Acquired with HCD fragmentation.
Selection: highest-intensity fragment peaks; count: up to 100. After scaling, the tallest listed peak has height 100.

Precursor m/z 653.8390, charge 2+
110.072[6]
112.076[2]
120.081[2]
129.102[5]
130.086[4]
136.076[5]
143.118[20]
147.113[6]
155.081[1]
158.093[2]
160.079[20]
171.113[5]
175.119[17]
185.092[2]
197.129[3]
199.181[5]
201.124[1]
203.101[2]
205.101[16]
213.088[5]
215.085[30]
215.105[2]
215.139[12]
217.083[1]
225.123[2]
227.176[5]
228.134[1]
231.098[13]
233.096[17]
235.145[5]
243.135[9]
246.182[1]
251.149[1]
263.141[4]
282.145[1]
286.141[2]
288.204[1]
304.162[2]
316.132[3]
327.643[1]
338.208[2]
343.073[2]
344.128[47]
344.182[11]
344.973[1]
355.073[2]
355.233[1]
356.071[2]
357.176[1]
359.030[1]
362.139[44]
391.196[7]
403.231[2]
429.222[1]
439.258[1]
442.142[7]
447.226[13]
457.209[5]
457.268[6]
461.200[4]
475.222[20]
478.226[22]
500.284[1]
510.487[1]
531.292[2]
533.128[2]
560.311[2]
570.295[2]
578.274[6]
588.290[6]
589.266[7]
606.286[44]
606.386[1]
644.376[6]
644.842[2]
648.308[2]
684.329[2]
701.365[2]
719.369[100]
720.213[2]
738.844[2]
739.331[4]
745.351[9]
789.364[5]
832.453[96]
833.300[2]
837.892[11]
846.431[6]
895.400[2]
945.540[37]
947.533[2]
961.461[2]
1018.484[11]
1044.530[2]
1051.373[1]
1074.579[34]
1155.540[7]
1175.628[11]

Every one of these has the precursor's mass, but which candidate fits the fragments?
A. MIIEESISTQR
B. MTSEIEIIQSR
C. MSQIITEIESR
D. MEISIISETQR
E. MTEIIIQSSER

Option E, MTEIIIQSSER. Compare the matched b and y ions: 2 for A, 4 for B, 3 for C, 3 for D and 13 for E.

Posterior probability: 99%
Ion assignments: 719.369 y6 | 832.453 y7 | 344.128 b3-H2O | 606.286 y5 | 362.139 b3 | 945.540 y8 | 1074.579 y9 | 215.085 b2-H2O | 478.226 y4 | 475.222 b4 | 175.119 y1 | 233.096 b2 | 205.101 a2 | 231.098 int TE | 447.226 a4 | 215.139 int EI-CO | 344.182 int TEI | 1175.628 y10 | 243.135 int EI | 391.196 y3 | 457.268 int TEII | 199.181 int II-CO | 457.209 b4-H2O | 213.088 int TE-H2O | 227.176 int II | 461.200 y4-NH3 | 701.365 y6-H2O | 158.093 y1-NH3 | 570.295 b5-H2O | 225.123 int EI-H2O | 304.162 y2 | 203.101 int TE-CO | 217.083 int SE | 355.233 int IIQ